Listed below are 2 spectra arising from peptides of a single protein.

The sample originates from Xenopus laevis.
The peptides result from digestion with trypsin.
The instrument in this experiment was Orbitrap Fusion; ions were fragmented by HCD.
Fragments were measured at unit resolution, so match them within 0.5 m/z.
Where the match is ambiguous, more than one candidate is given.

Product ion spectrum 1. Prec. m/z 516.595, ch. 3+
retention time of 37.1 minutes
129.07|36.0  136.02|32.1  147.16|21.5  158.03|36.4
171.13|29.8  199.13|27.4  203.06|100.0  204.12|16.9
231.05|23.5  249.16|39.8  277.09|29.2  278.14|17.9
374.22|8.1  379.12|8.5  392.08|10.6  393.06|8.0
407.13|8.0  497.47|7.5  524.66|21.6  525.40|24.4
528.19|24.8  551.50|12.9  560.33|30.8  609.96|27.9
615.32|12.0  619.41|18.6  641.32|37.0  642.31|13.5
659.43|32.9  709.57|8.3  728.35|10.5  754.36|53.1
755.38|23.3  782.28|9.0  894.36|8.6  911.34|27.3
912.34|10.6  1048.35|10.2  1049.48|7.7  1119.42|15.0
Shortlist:
#1 MVVVAHENYLNMK	99%
Peak annotations: 129.07 [y(1)-H2O+], 136.02 [imm Y], 147.16 [y(1)+], 203.06 [a(2)+], 231.05 [b(2)+], 278.14 [y(2)+], 374.22 [y(3)-H2O+ or y(9)+++], 392.08 [y(3)+], 407.13 [y(10)+++], 524.66 [y(8)++], 560.33 [y(9)++], 609.96 [y(10)++], 659.43 [y(11)++], 782.28 [y(6)+], 894.36 [y(7)-NH3+], 911.34 [y(7)+], 912.34 [y(7)+ isotope], 1048.35 [y(8)+], 1049.48 [y(8)+ isotope], 1119.42 [y(9)+]

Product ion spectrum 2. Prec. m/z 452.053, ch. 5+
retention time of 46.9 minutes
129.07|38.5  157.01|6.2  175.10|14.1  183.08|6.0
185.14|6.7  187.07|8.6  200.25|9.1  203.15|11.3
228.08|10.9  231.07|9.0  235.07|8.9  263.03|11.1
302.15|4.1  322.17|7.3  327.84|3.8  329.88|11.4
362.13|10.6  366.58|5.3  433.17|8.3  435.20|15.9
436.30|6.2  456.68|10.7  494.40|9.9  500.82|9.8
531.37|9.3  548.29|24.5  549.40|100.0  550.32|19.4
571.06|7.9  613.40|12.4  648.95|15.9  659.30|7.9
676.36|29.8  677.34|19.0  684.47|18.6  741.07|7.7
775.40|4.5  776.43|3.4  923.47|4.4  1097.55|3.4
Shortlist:
#1 MMVAITELAAKPAKFPRPER	99%
Peak annotations: 157.01 [y(1)-H2O+], 175.10 [y(1)+], 235.07 [a(2)+], 263.03 [b(2)+], 327.84 [y(5)++], 362.13 [b(3)+], 433.17 [b(4)+], 456.68 [y(12)+++], 494.40 [y(13)+++], 500.82 [y(8)++], 549.40 [y(9)++], 613.40 [y(10)++], 648.95 [y(11)++], 684.47 [y(12)++], 741.07 [y(13)++], 1097.55 [y(9)+]

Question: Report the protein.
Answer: TRPM8 channel-associated factor homolog (LOC108711268, A0A1L8GZZ1).

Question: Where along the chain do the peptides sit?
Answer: MVVVAHENYLNMK (58-70), MMVAITELAAKPAKFPRPER (678-697).

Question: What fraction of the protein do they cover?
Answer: 33 of 904 residues; coverage 4%.